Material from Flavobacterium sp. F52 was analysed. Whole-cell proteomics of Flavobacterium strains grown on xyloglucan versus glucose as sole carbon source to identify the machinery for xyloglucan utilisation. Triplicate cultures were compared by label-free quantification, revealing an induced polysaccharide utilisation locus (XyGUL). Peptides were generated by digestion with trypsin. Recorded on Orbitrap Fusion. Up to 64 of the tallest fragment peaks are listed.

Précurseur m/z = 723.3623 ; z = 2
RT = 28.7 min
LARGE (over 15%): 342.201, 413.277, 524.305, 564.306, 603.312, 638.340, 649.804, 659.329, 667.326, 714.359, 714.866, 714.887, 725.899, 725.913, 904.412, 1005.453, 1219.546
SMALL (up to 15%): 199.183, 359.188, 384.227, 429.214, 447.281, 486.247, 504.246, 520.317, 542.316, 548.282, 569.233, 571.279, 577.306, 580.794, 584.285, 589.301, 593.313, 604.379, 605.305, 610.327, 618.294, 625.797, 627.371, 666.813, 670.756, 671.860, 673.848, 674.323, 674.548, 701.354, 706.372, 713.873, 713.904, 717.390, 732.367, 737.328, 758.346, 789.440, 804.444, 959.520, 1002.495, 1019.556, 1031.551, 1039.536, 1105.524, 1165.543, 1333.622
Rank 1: IIDVTGDEPVEMK, almost certain
Chemical formula: C62H104N14O23S
Calculated monoisotopic mass: 1444.7119 Da
Precursor mass error: -1.3 ppm
Matched intensity: 37%
Backbone bonds with an ion: 8 of 12
Measured neutral mass: 1444.710 Da
Stretches of unproven order: G6-D7, P9-V10, E11-K13
What each peak is: 199.183 is a(2) | 342.201 is b(3) | 524.305 is b(5)-H2O | 542.316 is b(5) | 603.312 is y(5) | 666.813 is y(12)++ | 714.359 is b(7) | 732.367 is y(6) | 904.412 is y(8) | 1005.453 is y(9) | 1039.536 is b(10) | 1219.546 is y(11)